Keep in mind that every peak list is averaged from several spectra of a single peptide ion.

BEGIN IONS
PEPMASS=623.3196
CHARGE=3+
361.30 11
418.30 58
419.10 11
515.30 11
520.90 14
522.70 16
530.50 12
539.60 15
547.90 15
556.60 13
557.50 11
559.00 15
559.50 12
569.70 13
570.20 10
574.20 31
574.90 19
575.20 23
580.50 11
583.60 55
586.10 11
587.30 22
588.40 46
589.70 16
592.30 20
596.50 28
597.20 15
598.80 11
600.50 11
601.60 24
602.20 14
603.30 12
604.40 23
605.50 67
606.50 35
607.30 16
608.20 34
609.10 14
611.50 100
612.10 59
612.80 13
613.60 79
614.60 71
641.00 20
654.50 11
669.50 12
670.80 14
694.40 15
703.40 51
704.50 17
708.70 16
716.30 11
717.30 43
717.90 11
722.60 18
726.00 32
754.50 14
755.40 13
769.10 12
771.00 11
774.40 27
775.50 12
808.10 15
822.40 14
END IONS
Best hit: VHVLC[Carbamidomethyl]LSNGNADGLGSVR (confidence 99%)
Mods: carbamidomethylation on C5 | Elemental formula: C77H130N26O26S | Share of listed intensity explained: 26% | Protein match: Probable N-acetylglucosaminyl-phosphatidylinositol de-N-acetylase (gpi12, Q9HDW9) | Residues: 63-80
Peak annotations: y3 at 361.30 | y4 at 418.30 | y6 at 588.40 | y7 at 703.40 | y8 at 774.40 | y11^2+ at 530.50 | b10^2+ at 547.90 | b11^2+ at 583.60 | b12^2+ at 641.00 | b13^2+ at 669.50 | b14^2+ at 726.00 | b15^2+ at 754.50 | y4 13C at 419.10 | y7 13C at 704.50 | y8 13C at 775.50

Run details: Biological source: Schizosaccharomyces pombe. Fragmented using CID. The fragment scans are low resolution (about ±0.5 m/z).